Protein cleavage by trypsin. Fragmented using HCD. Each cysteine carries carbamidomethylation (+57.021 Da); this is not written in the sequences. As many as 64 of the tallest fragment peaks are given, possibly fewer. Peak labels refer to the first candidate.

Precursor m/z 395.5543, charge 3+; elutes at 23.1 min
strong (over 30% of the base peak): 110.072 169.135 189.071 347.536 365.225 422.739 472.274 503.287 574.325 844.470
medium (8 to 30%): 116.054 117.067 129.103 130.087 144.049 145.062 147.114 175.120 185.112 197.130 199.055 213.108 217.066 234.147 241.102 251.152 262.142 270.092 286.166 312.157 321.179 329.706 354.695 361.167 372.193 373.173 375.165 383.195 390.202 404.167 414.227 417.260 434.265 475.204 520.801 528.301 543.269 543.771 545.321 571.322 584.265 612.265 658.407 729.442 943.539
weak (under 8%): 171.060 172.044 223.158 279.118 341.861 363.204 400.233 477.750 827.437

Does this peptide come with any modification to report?
Yes, the following: deamidation on N5.

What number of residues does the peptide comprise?
Residues: 11.

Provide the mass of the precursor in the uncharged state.
The neutral mass is 1183.641 Da, from (m/z − 1.00728) × 3.

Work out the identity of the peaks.
175.12 y1+ +R, 417.26 y3+ +NK, 545.32 y4+ +Q, 658.41 y5+ +L, 329.71 y5++, 729.44 y6+ +A, 365.23 y6++, 844.47 y7+ +N(+0.98), 422.74 y7++, 943.54 y8+ +V, 472.27 y8++, 520.80 y9++ +P, 347.54 y9+++, 145.06 b2+ +GS, 400.23 y3-NH3+, 827.44 y7-NH3+, 414.23 y7-NH3++, 117.07 a2+, 312.16 internal PVN(+0.98), 383.20 internal PVN(+0.98)A

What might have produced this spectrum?
GSPVN(+0.98)ALQNKR (prob. 99%)